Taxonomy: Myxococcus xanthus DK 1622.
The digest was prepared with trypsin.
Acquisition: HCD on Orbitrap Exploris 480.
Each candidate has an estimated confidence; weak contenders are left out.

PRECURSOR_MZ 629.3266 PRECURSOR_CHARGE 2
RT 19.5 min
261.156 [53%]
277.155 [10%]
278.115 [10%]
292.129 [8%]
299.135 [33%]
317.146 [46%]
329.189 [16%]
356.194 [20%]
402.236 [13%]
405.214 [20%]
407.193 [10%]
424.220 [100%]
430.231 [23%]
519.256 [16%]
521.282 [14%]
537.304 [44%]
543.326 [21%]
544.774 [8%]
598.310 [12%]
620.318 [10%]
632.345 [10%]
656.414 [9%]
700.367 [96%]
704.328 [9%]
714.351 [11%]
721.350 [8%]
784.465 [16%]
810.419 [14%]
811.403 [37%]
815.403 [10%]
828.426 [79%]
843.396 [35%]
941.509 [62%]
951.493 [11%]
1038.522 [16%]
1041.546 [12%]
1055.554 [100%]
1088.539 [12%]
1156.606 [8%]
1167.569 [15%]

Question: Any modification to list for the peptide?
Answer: No reportable modification.

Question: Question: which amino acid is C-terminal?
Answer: Lysine, symbol K.

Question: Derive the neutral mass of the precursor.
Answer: The calculation (m/z − 1.00728) × 2 returns 1256.639 Da.

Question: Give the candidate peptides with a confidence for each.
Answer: TTNLQYIYNK, 99%

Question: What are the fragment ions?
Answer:
y(2)+	261.156
y(3)+	424.220
y(4)+	537.304
y(5)+	700.367
y(6)+	828.426
y(7)+	941.509
y(8)+	1055.554
y(9)+	1156.606
b(3)+	317.146
b(4)+	430.231
b(6)+	721.350
y(3)-NH3+	407.193
y(6)-NH3+	811.403
y(8)-NH3+	1038.522
b(3)-H2O+	299.135
b(6)-NH3+	704.328
a(4)+	402.236
prec-H2O++	620.318
int YI	277.155
int YN	278.115
int QY	292.129
int NLQ	356.194
int LQY	405.214
int NLQY	519.256

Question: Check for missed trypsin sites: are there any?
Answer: None present.

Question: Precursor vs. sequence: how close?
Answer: Error in ppm: -1.2 (calculated m/z 629.3273).

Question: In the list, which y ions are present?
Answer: y2, y3, y4, y5, y6, y7, y8 and y9.

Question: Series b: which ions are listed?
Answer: b3, b4 and b6.